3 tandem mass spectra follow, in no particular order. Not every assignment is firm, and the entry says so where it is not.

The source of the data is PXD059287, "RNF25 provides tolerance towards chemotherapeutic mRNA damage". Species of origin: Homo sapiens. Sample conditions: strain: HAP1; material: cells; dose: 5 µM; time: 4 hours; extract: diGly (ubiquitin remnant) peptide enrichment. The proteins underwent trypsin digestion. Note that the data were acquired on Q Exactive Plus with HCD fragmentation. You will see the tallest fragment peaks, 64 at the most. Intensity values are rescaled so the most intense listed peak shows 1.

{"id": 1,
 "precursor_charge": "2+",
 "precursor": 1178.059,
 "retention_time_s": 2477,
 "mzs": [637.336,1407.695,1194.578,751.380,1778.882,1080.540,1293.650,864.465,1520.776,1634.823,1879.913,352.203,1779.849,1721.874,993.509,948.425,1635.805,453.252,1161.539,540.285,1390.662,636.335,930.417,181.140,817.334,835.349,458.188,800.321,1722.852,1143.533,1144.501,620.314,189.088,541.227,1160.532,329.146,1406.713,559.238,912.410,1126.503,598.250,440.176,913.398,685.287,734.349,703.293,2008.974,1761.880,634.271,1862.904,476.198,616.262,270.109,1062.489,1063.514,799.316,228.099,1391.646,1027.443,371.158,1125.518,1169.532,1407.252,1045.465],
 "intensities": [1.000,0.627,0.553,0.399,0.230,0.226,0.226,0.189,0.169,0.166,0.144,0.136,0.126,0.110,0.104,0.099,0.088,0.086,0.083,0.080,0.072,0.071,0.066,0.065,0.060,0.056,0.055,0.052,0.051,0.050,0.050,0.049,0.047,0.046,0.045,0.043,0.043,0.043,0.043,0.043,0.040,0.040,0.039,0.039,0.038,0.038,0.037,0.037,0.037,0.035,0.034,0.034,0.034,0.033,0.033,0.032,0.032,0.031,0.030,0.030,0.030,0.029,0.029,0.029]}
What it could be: {"STGTETGSNINVNSELNPSTGNR(+6.02)": 0.99}
Protein's organism: Homo sapiens
Identified fragments: 181.140 -> y1 | 189.088 -> b2 | 228.099 -> b3-18 | 329.146 -> b4-18 | 352.203 -> y3 | 453.252 -> y4 | 458.188 -> b5-18 | 476.198 -> b5 | 540.285 -> y5 | 559.238 -> b6-18 | 616.262 -> b7-18 | 620.314 -> y6-17 | 634.271 -> b7 | 637.336 -> y6 | 703.293 -> b8-18 | 734.349 -> y7-17 | 751.380 -> y7 | 817.334 -> b9-18 | 835.349 -> b9 | 864.465 -> y8 | 930.417 -> b10-18 | 948.425 -> b10 | 993.509 -> y9 | 1063.514 -> y10-17 | 1080.540 -> y10 | 1143.533 -> b12-18 | 1144.501 -> b12-17 | 1161.539 -> b12 | 1169.532 -> precursor-17^2+ | 1194.578 -> y11 | 1293.650 -> y12 | 1390.662 -> y13-17 | 1407.695 -> y13 | 1520.776 -> y14 | 1634.823 -> y15 | 1721.874 -> y16 | 1778.882 -> y17 | 1862.904 -> y18-17 | 1879.913 -> y18 | 2008.974 -> y19

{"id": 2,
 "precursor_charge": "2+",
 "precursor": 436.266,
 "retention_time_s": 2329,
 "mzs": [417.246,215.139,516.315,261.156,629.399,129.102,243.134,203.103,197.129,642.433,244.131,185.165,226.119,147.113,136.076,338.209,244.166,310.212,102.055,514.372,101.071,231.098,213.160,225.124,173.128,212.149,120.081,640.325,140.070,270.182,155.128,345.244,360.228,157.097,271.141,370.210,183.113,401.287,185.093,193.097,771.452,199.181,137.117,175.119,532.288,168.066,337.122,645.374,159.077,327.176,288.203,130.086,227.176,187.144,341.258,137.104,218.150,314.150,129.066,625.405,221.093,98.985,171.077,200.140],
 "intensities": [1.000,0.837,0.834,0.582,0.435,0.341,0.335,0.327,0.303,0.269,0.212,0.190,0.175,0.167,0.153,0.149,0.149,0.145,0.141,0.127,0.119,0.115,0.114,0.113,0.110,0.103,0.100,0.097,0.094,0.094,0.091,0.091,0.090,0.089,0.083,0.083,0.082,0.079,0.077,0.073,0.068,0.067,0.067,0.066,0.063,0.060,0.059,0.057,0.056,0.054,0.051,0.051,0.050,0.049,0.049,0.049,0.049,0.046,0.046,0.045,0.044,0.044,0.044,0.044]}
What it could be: {"LELLDLR": 0.45, "ELVLQAAK": 0.15}
Another sequence also explains some of the peaks.
Identified fragments for the leading candidate: 102.055 -> imm. E | 175.119 -> y1 | 215.139 -> a2 | 225.124 -> b2-18 | 243.134 -> b2 | 288.203 -> y2 | 338.209 -> b3-18 | 516.315 -> y4 | 629.399 -> y5

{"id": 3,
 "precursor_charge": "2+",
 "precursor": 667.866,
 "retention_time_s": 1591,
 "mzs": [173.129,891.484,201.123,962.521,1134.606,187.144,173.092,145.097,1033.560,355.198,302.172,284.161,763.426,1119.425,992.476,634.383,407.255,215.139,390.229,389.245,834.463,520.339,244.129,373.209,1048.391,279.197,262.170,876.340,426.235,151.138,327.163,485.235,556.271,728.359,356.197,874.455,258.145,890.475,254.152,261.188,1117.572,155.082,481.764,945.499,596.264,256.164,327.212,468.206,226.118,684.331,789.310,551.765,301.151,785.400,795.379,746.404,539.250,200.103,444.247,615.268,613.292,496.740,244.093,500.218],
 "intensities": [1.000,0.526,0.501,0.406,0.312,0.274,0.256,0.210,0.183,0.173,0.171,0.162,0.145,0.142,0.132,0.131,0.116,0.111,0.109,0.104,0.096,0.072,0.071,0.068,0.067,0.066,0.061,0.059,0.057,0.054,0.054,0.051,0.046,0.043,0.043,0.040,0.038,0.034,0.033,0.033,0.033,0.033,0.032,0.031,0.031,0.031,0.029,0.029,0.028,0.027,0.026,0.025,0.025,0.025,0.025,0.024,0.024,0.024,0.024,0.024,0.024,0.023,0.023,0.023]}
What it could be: {"TVTAAGAENIQQK(+4.03)": 0.99}
Protein's organism: Homo sapiens
Identified fragments: 145.097 -> internal TA-28 | 151.138 -> y1 | 155.082 -> internal TA-18 | 173.092 -> internal TA | 173.129 -> a2 | 200.103 -> internal AAG | 201.123 -> b2 | 226.118 -> internal TAA-18 | 244.093 -> internal EN | 244.129 -> internal TAA | 261.188 -> y2-18 | 262.170 -> y2-17 | 279.197 -> y2 | 284.161 -> b3-18 | 301.151 -> internal TAAG | 302.172 -> b3 | 355.198 -> b4-18 | 373.209 -> b4 | 389.245 -> y3-18 | 390.229 -> y3-17 | 407.255 -> y3 | 426.235 -> b5-18 | 444.247 -> b5 | 481.764 -> y9^2+ | 485.235 -> internal ENIQ | 520.339 -> y4 | 634.383 -> y5 | 746.404 -> y6-17 | 763.426 -> y6 | 834.463 -> y7 | 874.455 -> y8-17 | 891.484 -> y8 | 945.499 -> y9-17 | 962.521 -> y9 | 1033.560 -> y10 | 1117.572 -> y11-17 | 1134.606 -> y11